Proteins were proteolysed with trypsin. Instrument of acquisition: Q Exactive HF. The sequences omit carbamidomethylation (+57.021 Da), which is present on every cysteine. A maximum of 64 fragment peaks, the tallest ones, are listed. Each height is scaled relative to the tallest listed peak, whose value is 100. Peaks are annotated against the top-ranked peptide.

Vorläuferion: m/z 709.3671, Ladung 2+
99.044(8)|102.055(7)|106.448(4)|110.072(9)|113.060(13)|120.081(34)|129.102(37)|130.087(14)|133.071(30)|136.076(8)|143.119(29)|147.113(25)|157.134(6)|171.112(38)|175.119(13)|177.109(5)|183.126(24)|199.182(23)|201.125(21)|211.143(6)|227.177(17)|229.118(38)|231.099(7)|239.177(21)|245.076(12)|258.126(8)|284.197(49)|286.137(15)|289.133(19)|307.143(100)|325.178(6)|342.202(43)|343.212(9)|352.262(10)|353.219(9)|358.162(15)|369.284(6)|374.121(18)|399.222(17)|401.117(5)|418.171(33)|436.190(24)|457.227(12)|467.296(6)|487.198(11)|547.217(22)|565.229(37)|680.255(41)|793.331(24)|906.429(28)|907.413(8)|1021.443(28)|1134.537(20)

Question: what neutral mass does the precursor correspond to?
Take the m/z, subtract 1.00728, multiply what remains by 2, and you get 1416.720 Da.

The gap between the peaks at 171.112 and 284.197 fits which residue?
The step is 113.085; leucine or isoleucine (L/I) has residue mass 113.084 and matches it.

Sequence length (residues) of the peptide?
A total of 12 residues.

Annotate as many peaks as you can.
[(147.113, "y(1) +K"), (307.143, "y(2) +C"), (436.190, "y(3) +E"), (565.229, "y(4) +E"), (680.255, "y(5) +D"), (793.331, "y(6) +L"), (906.429, "y(7) +L"), (1021.443, "y(8) +D"), (1134.537, "y(9) +L"), (171.112, "b(2) +LG"), (284.197, "b(3) +I"), (129.102, "y(1)-H2O"), (130.087, "y(1)-NH3"), (289.133, "y(2)-H2O"), (418.171, "y(3)-H2O"), (547.217, "y(4)-H2O"), (143.119, "a(2)"), (199.182, "int(IL-CO)"), (201.125, "int(LD-CO)"), (227.177, "int(IL)"), (229.118, "int(LD)"), (245.076, "int(DE)"), (342.202, "int(ILD)"), (358.162, "int(LDE)"), (374.121, "int(DEE)"), (399.222, "int(GILD)"), (457.227, "int(DLLD)"), (102.055, "imm(E)")]

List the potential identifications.
LGILDLLDEECK 0.99